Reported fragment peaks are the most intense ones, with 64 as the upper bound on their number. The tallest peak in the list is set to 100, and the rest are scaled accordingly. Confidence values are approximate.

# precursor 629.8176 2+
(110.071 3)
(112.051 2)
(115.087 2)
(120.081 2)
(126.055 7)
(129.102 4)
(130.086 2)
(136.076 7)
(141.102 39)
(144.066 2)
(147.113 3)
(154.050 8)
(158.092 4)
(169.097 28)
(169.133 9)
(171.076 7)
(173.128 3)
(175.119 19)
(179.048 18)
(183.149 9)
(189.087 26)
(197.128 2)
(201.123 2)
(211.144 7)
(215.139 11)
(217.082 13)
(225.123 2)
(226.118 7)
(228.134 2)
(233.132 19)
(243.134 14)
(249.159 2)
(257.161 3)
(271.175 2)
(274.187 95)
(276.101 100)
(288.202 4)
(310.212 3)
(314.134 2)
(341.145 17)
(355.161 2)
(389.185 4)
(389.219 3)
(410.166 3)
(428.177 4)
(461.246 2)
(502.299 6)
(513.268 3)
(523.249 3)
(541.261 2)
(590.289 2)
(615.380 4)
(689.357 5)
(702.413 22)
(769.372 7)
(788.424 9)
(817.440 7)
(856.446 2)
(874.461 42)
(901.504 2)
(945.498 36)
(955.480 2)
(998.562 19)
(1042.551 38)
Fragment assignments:
y1 +R	175.119
y2 +V	274.187
y4 +ID	502.299
y5 +I	615.380
y6 +S	702.413
y7 +D	817.440
y8 +G	874.461
y9 +A	945.498
y10 +P	1042.551
b2 +SE	217.082
b3 +P	314.134
y1-17	158.092
y2-17	257.161
y8-18	856.446
y10-17^2	513.268
a2	189.087
int. PA-28	141.102
int. PA	169.097
int. SI-28	173.128
int. SI	201.123
int. PAG	226.118
int. PAGD	341.145
int. EPAG	355.161
int. PAGDS	428.177
int. PAGDSI	541.261
Possible peptides:
- SEPAGDSIIDVR: secure, 99%
Mass error: +0.4 ppm; Bond coverage: 9 of 11; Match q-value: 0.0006; Precursor neutral mass: 1257.621 Da; Order taken from the database: S1-E2, I9-D10

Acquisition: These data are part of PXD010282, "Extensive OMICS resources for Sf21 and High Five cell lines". The study's record names Spodoptera frugiperda and Trichoplusia ni. Cleavage enzyme: trypsin. Fragment peaks have been charge-reduced to 1+ wherever their charge could be determined.